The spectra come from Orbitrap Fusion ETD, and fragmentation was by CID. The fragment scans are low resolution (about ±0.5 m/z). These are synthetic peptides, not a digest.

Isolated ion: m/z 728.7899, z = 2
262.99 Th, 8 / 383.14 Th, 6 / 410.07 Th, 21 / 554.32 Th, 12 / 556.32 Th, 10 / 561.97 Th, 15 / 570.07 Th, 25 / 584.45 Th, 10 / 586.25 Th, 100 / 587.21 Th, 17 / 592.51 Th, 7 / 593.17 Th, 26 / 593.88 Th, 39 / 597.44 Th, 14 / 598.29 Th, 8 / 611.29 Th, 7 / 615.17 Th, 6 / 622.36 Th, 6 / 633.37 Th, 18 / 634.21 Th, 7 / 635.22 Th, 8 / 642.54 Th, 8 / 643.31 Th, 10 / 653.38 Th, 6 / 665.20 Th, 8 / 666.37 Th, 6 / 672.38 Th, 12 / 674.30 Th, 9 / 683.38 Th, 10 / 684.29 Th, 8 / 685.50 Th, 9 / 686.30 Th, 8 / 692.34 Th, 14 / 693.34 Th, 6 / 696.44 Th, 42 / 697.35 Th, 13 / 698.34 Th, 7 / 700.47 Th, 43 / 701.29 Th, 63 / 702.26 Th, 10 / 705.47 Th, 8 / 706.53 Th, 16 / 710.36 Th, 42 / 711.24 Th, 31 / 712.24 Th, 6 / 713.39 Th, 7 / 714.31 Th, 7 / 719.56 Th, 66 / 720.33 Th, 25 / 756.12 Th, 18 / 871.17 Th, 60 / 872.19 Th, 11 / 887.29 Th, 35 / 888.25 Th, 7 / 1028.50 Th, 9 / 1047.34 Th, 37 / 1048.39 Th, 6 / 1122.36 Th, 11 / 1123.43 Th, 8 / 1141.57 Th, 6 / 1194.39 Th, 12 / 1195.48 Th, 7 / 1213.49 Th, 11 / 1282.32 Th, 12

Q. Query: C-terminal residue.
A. The residue is arginine (R).

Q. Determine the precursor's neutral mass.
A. First m/z − 1.00728, then × 2: 1455.565 Da.

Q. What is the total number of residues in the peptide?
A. A total of 10 residues.

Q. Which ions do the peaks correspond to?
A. 586.25 is y4, 701.29 is y5, 887.29 is y6, 1047.34 is y7, 1194.39 is y8, 262.99 is b2, 410.07 is b3, 570.07 is b4, 756.12 is b5, 871.17 is b6, 1282.32 is b9, 719.56 is prec-18^2, 587.21 is y4+i, 702.26 is y5+i, 872.19 is b6+i, 888.25 is y6+i, 1048.39 is y7+i, 1195.48 is y8+i

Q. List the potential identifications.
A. M[Oxidation]DFC[Carbamidomethyl]WDPWQR
Est. probability: 99%

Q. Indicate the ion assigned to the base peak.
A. Ion y4 is the peak at m/z 586.25: the last 4 residues (PWQR), charge 1+.

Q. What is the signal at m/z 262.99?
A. What appears at m/z 262.99 is b2, namely the first 2 residues (MD), charge 1+.

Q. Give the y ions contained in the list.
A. y4, y5, y6, y7 and y8.